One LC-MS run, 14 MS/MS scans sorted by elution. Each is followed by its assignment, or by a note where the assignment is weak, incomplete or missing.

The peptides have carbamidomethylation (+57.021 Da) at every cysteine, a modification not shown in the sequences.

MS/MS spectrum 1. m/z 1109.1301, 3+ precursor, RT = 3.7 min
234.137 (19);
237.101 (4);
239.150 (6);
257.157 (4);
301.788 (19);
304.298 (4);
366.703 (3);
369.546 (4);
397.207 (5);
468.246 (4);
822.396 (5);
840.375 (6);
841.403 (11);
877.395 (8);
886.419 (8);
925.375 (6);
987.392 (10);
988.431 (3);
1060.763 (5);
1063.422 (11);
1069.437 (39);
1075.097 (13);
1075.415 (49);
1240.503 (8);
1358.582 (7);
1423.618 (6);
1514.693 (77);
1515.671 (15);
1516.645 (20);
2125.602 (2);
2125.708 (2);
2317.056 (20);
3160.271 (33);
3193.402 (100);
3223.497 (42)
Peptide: no reliable match

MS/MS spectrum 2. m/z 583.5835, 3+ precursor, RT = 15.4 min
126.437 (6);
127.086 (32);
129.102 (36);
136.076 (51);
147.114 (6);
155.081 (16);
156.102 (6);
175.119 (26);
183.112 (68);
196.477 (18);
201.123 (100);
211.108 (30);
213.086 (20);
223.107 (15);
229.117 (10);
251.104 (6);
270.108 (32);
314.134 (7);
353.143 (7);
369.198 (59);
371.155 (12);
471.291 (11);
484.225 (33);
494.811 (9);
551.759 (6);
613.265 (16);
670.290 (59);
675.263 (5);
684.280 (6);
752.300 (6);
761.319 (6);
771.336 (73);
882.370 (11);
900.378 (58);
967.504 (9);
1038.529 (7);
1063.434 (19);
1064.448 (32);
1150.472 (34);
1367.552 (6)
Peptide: not identified

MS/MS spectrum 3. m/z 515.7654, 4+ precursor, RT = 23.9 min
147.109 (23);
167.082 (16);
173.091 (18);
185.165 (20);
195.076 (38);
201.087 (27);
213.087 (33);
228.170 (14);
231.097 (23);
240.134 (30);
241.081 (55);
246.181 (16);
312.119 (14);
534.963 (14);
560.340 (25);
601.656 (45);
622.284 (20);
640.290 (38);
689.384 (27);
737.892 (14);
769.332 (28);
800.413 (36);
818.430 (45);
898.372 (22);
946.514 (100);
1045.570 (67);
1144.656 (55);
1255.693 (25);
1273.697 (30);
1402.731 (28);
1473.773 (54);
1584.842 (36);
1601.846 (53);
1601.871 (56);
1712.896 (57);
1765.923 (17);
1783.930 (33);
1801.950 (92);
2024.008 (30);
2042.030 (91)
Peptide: no reliable match

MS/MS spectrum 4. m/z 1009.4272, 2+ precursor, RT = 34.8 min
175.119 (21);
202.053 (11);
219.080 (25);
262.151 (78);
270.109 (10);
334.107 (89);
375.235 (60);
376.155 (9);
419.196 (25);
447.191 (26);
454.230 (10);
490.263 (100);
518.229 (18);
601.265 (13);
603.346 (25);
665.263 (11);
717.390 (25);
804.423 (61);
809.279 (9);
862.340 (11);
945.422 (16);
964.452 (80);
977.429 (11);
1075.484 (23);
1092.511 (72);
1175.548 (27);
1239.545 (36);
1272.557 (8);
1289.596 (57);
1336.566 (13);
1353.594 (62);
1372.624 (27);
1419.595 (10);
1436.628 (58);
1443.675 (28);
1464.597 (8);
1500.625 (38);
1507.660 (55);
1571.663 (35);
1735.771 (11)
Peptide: none found

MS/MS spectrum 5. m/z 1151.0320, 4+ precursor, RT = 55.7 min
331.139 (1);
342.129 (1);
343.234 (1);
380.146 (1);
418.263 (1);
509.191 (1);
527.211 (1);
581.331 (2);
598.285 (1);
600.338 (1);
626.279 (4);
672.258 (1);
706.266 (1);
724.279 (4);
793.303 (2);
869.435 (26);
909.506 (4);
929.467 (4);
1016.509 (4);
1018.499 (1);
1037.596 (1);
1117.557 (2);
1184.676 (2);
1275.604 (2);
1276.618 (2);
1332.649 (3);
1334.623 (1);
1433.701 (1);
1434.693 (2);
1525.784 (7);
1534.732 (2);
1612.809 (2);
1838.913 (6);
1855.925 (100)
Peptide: unknown

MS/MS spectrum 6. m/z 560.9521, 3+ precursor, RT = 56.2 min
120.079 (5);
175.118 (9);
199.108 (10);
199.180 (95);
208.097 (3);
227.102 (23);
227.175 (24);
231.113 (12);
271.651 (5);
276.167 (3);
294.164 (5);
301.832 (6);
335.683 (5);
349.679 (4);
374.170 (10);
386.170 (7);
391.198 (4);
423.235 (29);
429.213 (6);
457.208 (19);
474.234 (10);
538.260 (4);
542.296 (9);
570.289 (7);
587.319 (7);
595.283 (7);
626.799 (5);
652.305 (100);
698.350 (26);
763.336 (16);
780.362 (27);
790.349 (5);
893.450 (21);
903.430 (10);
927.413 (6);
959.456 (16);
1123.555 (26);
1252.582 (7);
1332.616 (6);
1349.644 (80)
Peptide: unidentified

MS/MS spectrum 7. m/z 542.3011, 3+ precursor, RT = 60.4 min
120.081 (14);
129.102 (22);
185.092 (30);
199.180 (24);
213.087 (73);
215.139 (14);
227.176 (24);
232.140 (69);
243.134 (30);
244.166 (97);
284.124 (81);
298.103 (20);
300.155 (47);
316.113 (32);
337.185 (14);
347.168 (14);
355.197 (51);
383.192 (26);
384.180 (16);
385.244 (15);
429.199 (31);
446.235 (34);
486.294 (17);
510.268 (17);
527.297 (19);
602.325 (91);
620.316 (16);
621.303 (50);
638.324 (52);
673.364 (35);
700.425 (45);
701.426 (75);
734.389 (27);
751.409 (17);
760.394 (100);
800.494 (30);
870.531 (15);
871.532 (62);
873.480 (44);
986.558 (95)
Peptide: no reliable match
Part of the spectrum fits: QLGPNQILSAGVVDGR [z=3] - y2 232.140, y3 347.168, y4 446.235, b5 510.268, y6 602.325, b6 638.324, y7 673.364, b7 751.409, y8 760.394, y9 873.480, y10 986.558

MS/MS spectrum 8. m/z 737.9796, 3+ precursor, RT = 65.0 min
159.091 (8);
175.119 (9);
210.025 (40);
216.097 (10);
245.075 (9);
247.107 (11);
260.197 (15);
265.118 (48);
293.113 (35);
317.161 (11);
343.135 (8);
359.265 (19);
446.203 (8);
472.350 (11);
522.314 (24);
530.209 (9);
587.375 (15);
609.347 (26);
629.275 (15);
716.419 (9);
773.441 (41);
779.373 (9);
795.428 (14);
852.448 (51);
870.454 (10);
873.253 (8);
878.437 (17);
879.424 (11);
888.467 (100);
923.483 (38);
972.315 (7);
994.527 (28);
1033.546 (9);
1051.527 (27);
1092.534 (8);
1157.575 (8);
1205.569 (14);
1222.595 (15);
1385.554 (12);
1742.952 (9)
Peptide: none found
Part of the spectrum fits: EYIPDGDKLDNEGVDEYAAGWSPLHR [z=4] - y1 175.119, b2 293.113, y4 522.314, y5 609.347, y6 795.428, y7 852.448, y8 923.483, y9 994.527

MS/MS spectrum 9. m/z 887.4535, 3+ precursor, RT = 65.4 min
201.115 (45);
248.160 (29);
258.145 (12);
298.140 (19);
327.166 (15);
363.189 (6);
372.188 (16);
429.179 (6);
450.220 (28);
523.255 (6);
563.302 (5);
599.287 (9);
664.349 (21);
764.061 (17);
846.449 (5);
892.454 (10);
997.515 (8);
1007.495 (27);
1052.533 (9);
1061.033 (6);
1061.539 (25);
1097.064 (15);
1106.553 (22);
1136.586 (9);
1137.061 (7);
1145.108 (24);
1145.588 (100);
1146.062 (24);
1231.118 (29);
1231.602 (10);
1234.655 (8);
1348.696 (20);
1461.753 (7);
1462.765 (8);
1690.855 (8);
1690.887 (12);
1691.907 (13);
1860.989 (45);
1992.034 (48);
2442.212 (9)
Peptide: no peptide assigned

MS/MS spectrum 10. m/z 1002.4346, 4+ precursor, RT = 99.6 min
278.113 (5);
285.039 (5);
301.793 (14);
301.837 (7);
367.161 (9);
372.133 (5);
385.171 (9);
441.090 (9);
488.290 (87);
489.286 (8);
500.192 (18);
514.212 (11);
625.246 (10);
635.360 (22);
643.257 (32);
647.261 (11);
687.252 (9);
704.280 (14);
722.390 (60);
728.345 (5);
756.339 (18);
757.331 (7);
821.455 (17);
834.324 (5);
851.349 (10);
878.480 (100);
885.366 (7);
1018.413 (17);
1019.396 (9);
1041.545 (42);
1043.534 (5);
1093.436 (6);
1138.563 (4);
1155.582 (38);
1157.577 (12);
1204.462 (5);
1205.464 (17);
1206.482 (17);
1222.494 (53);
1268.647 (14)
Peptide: unassigned

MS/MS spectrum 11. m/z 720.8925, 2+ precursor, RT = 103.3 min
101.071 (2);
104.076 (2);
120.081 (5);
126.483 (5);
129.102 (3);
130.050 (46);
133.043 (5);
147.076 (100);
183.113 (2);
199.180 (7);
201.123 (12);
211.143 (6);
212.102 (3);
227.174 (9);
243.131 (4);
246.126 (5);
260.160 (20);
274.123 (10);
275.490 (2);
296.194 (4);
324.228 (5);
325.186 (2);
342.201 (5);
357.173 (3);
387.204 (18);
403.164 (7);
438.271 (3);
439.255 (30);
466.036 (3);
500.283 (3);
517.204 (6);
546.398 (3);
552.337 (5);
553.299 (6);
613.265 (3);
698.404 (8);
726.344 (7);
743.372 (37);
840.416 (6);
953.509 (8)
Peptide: none found

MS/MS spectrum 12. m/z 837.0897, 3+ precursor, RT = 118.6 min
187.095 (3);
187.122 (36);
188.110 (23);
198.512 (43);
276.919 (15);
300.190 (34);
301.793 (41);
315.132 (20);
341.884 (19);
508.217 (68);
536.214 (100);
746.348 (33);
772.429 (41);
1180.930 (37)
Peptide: unknown

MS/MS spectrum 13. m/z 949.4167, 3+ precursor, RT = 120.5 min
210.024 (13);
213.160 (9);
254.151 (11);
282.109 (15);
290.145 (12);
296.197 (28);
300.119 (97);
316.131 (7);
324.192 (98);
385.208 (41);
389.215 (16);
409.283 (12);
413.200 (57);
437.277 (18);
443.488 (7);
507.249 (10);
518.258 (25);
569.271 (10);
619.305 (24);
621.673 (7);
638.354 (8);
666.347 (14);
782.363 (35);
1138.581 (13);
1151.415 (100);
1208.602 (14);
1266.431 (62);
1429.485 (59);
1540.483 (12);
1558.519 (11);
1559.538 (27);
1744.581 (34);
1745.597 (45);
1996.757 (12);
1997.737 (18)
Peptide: unknown

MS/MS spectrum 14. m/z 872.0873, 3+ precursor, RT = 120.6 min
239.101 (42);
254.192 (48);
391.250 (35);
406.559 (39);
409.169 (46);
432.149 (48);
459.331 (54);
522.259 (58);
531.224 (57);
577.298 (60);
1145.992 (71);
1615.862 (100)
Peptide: unassigned

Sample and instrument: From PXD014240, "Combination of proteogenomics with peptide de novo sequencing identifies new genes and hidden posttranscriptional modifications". Derived from Sordaria macrospora. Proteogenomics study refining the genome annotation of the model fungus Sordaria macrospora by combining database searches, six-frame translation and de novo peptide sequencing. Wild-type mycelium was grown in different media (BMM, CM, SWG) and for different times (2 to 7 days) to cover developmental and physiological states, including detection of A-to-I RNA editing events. Conditions of this sample: strain: R19027 (wild type); genotype: wild type; genome: PRJNA391581; material: mycelium; time: 7 days; medium: BMM liquid medium; method: trypsin digestion, pH 8. Proteolysis was carried out with trypsin.